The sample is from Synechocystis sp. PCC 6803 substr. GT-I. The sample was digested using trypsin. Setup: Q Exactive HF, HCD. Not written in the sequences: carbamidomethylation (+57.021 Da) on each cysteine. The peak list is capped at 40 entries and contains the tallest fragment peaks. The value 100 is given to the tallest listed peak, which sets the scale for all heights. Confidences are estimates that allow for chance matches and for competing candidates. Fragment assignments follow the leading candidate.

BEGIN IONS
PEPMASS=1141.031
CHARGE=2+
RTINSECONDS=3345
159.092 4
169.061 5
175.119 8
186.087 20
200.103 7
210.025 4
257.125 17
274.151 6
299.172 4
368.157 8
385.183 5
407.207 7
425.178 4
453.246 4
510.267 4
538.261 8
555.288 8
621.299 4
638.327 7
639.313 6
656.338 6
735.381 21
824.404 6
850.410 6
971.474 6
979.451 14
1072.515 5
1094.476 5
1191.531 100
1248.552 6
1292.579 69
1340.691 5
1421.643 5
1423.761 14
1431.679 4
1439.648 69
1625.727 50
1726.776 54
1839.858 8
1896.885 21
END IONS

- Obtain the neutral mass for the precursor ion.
  Using (m/z − 1.00728) × 2, the mass is 2280.047 Da.

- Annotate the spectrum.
  175.12 is y(1), 407.21 is y(3), 735.38 is y(6), 850.41 is y(7), 979.45 is y(8), 1094.48 is y(9), 1191.53 is y(10), 1292.58 is y(11), 1439.65 is y(12), 1625.73 is y(13), 1726.78 is y(14), 1839.86 is y(15), 1896.89 is y(16), 186.09 is b(2), 257.13 is b(3), 385.18 is b(4), 555.29 is b(6), 656.34 is b(7), 1421.64 is y(12)-H2O, 169.06 is b(2)-NH3, 368.16 is b(4)-NH3, 425.18 is b(5)-NH3, 538.26 is b(6)-NH3, 638.33 is b(7)-H2O, 639.31 is b(7)-NH3, 824.40 is b(8)-H2O, 971.47 is b(9)-H2O, 1072.52 is b(10)-H2O, 200.10 is int(QA), 299.17 is int(QGL), 159.09 is W immonium

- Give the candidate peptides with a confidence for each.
  GQAQGLTWFTPDEDQSLMTR (prob. 99%)

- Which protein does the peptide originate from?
  ATP-dependent zinc metalloprotease FtsH 1 (ftsH1, P73179), residues 498 to 517.

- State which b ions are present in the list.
  b2, b3, b4, b6 and b7.